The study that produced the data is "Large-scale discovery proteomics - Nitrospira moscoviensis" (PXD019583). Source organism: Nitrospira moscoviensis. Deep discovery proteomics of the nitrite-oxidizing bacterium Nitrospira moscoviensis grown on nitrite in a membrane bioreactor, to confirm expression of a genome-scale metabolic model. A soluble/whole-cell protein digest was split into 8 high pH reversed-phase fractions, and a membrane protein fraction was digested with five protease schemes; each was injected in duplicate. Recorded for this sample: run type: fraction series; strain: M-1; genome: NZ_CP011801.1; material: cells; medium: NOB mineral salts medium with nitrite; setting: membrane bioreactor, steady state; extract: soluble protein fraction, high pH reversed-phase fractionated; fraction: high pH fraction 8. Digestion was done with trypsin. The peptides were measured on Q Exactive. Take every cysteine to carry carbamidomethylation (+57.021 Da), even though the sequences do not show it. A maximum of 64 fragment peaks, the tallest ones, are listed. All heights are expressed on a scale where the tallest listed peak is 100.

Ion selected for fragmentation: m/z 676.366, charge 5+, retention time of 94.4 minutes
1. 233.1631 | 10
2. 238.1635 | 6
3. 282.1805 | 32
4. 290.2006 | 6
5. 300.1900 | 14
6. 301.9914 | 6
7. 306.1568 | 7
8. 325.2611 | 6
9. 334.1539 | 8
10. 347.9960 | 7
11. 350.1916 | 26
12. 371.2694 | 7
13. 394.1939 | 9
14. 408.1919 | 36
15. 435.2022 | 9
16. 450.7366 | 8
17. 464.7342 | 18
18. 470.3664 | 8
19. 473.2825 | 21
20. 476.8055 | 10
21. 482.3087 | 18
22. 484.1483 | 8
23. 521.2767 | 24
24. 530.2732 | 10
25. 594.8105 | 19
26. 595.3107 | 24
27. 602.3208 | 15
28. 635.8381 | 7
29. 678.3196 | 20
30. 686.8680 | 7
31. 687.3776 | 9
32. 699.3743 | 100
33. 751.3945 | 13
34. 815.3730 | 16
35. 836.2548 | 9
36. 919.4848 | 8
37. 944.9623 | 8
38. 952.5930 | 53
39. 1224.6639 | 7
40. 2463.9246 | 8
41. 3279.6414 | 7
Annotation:
y4	473.2825
y5	602.3208
y6	699.3743
y6++	350.1916
y11	1224.6639
b7	678.3196
b8	815.3730
b8++	408.1919
b9++	464.7342
b10++	521.2767
b11++	594.8105
b13++	686.8680
b18-H2O++	919.4848
b11++ isotope	595.3107
Ranking:
- HGPVATDHILFIAAGAFHVAKPSDLIPELQGR [probable, 90%]
Chemical formula: C155H241N43O42
Calculated mass: 3376.8044 Da
Intensity explained: 53%
Cleavages seen: 10 of 31
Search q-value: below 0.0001
Taxon: Nitrospira moscoviensis
Precursor neutral mass: 3376.794 Da
Order not shown by the fragments: H1-D7, I12-A13, A14-K21, P22-I26, L29-R32